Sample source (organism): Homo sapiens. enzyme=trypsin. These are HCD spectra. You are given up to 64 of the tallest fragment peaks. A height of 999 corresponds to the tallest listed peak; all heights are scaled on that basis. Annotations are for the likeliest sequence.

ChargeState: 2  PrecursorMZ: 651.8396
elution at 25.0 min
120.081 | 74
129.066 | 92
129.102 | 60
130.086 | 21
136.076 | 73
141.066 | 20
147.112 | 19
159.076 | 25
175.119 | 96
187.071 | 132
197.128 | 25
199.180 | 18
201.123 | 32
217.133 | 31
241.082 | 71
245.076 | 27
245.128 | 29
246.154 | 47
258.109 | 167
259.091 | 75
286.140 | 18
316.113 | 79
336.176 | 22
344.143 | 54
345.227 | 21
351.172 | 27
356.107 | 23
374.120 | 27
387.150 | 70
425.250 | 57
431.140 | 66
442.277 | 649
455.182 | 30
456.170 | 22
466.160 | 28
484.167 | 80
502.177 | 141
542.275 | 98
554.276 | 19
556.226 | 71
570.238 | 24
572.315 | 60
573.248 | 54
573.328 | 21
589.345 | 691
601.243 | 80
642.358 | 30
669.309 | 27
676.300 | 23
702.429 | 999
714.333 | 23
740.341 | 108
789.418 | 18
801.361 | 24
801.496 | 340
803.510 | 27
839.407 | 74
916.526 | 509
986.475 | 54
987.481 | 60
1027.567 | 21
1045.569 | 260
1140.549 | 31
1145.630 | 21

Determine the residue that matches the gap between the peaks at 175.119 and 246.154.
Here the gap is 71.035, a match for alanine (A) with its residue mass of 71.037.

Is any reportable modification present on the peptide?
Yes, this peptide carries deamidation on Q3.

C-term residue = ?
Arginine [R].

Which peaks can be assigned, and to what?
| m/z | ion |
|---|---|
| 175.119 | y1 +R |
| 246.154 | y2 +A |
| 345.227 | y3 +V |
| 442.277 | y4 +P |
| 589.345 | y5 +F |
| 702.429 | y6 +L |
| 801.496 | y7 +V |
| 916.526 | y8 +D |
| 1045.569 | y9 +E |
| 129.066 | b2 +AG |
| 258.109 | b3 +Q[+0.9840] |
| 387.150 | b4 +E |
| 502.177 | b5 +D |
| 601.243 | b6 +V |
| 714.333 | b7 +L |
| 425.250 | y4-NH3 |
| 572.315 | y5-NH3 |
| 1027.567 | y9-H2O |
| 241.082 | b3-NH3 |
| 484.167 | b5-H2O |
| 573.248 | a6 |
| 159.076 | int GQ[+0.9840]-CO |
| 187.071 | int GQ[+0.9840] |
| 197.128 | int PV |
| 217.133 | int FP-CO |
| 245.076 | int ED |
| 245.128 | int FP |
| 259.091 | int Q[+0.9840]E |
| 316.113 | int GQ[+0.9840]E |
| 344.143 | int EDV |
| 356.107 | int Q[+0.9840]ED-H2O |
| 374.120 | int Q[+0.9840]ED |
| 431.140 | int GQ[+0.9840]ED |
| 120.081 | immonium F |

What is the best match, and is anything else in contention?
AGQ[+0.9840]EDVLFPVAR
Assignment confidence: 99%

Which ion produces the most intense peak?
Peak at m/z 702.429, assigned y6: the last 6 residues (LFPVAR), charge 1+.

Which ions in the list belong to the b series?
b2, b3, b4, b5, b6 and b7.

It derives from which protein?
Alanine--tRNA ligase, mitochondrial (AARS2, Q5JTZ9), residues 581 to 592.